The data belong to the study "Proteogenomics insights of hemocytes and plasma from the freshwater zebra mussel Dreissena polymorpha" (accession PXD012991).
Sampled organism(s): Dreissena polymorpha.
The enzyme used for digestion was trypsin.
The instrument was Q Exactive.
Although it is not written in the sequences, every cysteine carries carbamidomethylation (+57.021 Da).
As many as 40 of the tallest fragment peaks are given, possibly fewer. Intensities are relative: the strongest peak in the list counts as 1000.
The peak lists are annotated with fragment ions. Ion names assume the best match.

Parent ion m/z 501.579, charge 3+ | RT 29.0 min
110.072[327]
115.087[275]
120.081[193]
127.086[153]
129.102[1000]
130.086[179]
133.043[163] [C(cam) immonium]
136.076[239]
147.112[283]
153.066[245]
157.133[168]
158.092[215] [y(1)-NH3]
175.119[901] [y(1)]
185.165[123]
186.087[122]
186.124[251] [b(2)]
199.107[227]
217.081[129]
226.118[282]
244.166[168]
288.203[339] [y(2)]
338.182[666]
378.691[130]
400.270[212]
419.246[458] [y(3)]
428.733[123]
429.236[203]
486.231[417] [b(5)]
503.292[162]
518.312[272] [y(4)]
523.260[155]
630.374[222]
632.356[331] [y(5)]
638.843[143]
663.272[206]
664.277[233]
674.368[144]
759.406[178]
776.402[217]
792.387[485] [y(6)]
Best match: GKNADPQCNVMLR (prob. 0.99)
Mods: only the fixed ones | Formula: C60H103N21O20S2 | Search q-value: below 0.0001 | Source protein: SAM-dependent MTase RsmB/NOP-type domain-containing protein (DPMN_169396, A0A9D4IC68) | Position in protein: 666-678 | Residues whose order the peaks leave open: G1-K2, N3-D5, P6-Q7